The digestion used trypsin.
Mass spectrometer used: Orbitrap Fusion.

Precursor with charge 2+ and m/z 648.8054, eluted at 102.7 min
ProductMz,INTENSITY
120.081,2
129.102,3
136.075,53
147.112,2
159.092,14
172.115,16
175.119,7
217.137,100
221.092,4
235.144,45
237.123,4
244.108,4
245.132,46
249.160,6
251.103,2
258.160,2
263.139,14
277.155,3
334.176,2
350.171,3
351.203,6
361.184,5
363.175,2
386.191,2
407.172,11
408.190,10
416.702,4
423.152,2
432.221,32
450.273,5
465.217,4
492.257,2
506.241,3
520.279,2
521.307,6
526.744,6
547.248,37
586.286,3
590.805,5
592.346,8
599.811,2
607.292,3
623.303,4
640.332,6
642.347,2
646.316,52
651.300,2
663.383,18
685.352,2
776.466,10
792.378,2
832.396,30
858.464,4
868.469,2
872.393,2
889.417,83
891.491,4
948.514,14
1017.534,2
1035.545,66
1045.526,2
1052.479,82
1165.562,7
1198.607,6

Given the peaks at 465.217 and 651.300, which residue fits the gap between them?
Observed 186.083, residue mass 186.079, matched to tryptophan (W).

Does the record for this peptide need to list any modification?
No modifications to list.

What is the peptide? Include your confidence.
MLYGWVDAGER [99%]

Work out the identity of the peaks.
{"136.08": "Y immonium", "159.09": "W immonium", "175.12": "y1", "217.14": "a2", "221.09": "int(YG)", "244.11": "int(GW)", "245.13": "b2", "249.16": "int(LY-CO)", "277.16": "int(LY)", "334.18": "int(LYG)", "361.18": "y3", "407.17": "int(YGW)", "416.70": "y7 2+", "432.22": "y4", "465.22": "b4", "506.24": "int(YGWV)", "526.74": "y9 2+", "547.25": "y5", "623.30": "a5", "646.32": "y6", "651.30": "b5", "832.40": "y7", "872.39": "y8-NH3", "889.42": "y8", "1052.48": "y9", "1165.56": "y10"}
Likely interfering peptide: VYSGDIAAAVGFK, charge 2, m/z 649.34; its peaks: y1 147.11, b2 263.14, b3 350.17, y3 351.20, y4 450.27, y5 521.31, y6 592.35, y7 663.38, y8 776.47, y9 891.49, y10 948.51, y11 1035.55, y12 1198.61